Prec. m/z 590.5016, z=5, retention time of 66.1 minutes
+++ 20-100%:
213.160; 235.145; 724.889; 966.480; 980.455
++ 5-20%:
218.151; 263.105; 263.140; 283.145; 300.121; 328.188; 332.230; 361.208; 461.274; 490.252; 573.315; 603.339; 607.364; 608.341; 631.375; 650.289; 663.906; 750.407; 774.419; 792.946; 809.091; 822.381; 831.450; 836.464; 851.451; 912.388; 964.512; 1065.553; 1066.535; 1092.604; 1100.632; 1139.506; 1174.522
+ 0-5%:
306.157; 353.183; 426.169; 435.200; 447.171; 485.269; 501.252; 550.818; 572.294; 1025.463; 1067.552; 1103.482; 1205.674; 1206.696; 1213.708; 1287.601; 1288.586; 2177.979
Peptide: VYFDPAHESGAINVNEIKENIFEGKK [high, 90%]
Mods: none
Formula: C133H202N34O42
Share of listed intensity explained: 35%
Backbone bonds with an ion: 12 of 25
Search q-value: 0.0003
Source protein: Endoplasmic reticulum-resident calcium binding protein (ERC, Q8IIR7)
Protein positions: 238-263
Organism: Plasmodium falciparum
Observed mass: 2947.472 Da
Peak labels: a2 at 235.145; b2 at 263.140; int. PAH at 306.157; y3 at 332.230; int. YFD at 426.169; int. PAHE at 435.200; y4 at 461.274; int. NEIK at 485.269; y10^2 at 603.339; y5 at 608.341; y12^2 at 724.889; y13^2 at 774.419; y14^2 at 831.450; y8 at 964.512; y9 at 1092.604; b10 at 1103.482; b11 at 1174.522; y10 at 1205.674; b12 at 1287.601
Probably co-isolated: LVDTFLEDVK (2+), giving b2 at 213.160; b3 at 328.188; y3 at 361.208; y4 at 490.252; y6 at 750.407; y7 at 851.451; y8 at 966.480; y9 at 1065.553

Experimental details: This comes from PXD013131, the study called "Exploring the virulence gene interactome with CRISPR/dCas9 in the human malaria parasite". The sample was sourced from Plasmodium falciparum 3D7. The sample: strain: 3D7. The proteins underwent trypsin digestion. Measured on Q Exactive HF-X (HCD).